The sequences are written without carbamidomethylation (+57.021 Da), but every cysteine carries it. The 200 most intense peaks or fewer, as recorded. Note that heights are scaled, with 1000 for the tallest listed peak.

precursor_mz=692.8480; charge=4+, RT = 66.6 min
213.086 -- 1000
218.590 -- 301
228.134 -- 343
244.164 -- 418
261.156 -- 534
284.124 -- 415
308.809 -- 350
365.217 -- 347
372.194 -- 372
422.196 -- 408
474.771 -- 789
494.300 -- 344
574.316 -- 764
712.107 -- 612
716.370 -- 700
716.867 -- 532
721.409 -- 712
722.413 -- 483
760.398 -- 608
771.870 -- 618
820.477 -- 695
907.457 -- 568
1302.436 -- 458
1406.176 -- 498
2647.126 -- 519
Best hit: VLRSQHVQVEEGSEPDAFWEALGGK, highly likely, 90%
Chemical formula: C122H186N34O40
Error: +2.3 ppm
Intensity explained: 61%
Backbone bonds with an ion: 7 of 24
Species: Mus musculus
Precursor neutral mass: 2767.363 Da
Peak identities: int. PD = 213.086, int. VQ = 228.134, y3 = 261.156, int. PDA = 284.124, b8 2+ = 474.771, y6 = 574.316, b13-H2O 2+ = 716.370, b13-H2O 2+ isotope = 716.867, b6 = 721.409, b6 isotope = 722.413, y7 = 760.398, b7 = 820.477, y8 = 907.457

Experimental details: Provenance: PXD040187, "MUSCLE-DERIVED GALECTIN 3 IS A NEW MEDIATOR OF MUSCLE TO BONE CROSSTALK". The sample was taken from Mus musculus. The enzyme used for digestion was trypsin. The mass spectrometer used for acquisition was Q Exactive.